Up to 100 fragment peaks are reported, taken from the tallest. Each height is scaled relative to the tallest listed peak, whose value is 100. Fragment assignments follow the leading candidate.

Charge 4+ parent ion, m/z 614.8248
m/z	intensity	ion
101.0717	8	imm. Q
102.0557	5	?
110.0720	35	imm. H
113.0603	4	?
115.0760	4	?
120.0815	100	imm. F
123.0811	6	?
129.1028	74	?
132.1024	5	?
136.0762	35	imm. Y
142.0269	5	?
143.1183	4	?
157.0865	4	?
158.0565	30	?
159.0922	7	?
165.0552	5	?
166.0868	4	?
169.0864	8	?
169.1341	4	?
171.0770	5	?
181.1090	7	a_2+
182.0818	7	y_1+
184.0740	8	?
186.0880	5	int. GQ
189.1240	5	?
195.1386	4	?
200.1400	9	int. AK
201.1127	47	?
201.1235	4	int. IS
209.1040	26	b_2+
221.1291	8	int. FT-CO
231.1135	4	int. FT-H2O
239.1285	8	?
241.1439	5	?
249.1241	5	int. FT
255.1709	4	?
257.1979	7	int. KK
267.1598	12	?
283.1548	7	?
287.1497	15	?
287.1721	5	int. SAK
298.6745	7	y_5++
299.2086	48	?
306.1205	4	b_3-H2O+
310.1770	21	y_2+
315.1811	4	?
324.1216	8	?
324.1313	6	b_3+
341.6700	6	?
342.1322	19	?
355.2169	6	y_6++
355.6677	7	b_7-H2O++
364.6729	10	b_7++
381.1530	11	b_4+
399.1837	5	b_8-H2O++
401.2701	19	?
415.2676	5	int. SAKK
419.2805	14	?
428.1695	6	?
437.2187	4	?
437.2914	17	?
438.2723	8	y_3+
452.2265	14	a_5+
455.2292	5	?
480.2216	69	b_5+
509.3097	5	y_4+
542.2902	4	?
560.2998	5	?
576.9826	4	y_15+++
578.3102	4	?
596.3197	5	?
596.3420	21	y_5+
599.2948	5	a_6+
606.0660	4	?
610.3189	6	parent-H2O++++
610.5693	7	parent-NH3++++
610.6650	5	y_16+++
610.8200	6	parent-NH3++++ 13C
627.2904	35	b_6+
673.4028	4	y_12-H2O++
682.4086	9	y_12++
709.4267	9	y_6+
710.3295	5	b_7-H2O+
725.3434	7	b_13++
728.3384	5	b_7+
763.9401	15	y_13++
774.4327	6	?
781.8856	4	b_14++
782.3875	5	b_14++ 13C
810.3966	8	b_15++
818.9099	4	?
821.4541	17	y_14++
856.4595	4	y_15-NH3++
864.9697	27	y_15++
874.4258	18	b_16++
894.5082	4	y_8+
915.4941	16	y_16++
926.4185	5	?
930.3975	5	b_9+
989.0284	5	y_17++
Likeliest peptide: HADGVFTSDYSRLLGQISAKKY
How sure: 0.99
Next best: none close
PTMs: none; Elemental formula: C110H170N30O34; Backbone bonds with an ion: 18 of 21; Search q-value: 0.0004; Neutral mass: 2455.270 Da

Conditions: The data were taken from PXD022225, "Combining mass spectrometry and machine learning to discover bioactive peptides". Organism of origin: Mus musculus. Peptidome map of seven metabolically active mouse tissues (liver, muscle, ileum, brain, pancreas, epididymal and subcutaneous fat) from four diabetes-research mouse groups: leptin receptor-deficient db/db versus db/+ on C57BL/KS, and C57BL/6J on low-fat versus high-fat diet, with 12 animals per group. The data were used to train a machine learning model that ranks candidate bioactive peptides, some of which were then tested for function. The spectra come from peptides that were not subjected to protease digestion. These are HCD spectra.